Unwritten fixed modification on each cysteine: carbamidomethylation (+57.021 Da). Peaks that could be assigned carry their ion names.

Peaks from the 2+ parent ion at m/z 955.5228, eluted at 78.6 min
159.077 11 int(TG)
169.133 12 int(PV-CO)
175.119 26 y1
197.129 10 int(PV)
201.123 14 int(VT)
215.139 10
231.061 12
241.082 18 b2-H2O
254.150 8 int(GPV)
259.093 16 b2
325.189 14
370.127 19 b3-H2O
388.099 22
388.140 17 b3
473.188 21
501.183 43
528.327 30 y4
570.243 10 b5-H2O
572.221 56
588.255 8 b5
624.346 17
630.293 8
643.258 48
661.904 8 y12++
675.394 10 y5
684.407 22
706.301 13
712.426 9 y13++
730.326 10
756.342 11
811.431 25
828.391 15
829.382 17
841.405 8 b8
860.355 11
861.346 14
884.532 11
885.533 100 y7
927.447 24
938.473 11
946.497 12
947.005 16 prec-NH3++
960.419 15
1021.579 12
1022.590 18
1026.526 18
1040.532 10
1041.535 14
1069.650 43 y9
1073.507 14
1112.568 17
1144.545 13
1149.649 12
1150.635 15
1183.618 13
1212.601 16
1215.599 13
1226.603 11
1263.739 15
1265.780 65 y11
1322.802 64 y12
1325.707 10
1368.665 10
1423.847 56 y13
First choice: EEEVTGPVIAPLFPQKR (very high)
PTMs: none; Elemental formula: C87H140N22O26; Calculated monoisotopic mass: 1909.0309 Da; Bonds covered: 10 of 16; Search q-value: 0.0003; Source protein: U5 small nuclear ribonucleoprotein 200 kDa helicase (SNRNP200, O75643); Location: 2044-2060; Taxon: Homo sapiens

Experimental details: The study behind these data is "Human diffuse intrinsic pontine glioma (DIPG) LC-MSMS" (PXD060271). The sample under study is from Homo sapiens. Sample details: material: cells; extract: anti-Flag immunoprecipitation. The peptides come from proteins digested with trypsin. Run on Q Exactive HF, fragmented with HCD.